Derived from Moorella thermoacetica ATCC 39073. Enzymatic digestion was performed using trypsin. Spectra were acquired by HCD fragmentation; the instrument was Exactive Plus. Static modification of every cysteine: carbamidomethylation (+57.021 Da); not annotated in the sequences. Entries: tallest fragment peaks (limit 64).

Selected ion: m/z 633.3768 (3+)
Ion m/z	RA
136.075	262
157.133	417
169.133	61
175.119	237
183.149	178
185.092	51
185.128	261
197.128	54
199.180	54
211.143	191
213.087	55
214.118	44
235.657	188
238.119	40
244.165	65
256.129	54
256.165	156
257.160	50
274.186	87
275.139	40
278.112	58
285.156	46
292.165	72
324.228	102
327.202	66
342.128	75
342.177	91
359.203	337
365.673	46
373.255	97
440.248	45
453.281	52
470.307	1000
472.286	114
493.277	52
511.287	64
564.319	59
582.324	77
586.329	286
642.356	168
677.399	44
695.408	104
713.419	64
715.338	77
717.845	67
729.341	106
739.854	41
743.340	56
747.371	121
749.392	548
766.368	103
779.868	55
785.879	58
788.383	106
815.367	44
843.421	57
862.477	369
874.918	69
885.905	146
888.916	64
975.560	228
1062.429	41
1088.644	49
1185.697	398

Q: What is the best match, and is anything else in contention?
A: AIAAATTLPIILYNIPSR (99%)

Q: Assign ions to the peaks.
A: y1 at 175.119, y3 at 359.203, y4 at 472.286, y5 at 586.329, y6 at 749.392, y7 at 862.477, y8 at 975.560, y9 at 1088.644, y10 at 1185.697, b2 at 185.128, b3 at 256.165, b4 at 327.202, b8 at 713.419, y3-NH3 at 342.177, y5-NH3 2+ at 285.156, b7-H2O at 582.324, b8-H2O at 695.408, a2 at 157.133, internal LP-CO at 183.149, internal PS at 185.092, internal LP at 211.143, internal AAA at 214.118, internal YN at 278.112, internal LPI at 324.228, imm(Y) at 136.075

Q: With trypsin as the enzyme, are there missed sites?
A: No.

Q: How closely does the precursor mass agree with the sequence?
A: m/z calculated: 633.3752. Resulting error: +2.6 ppm.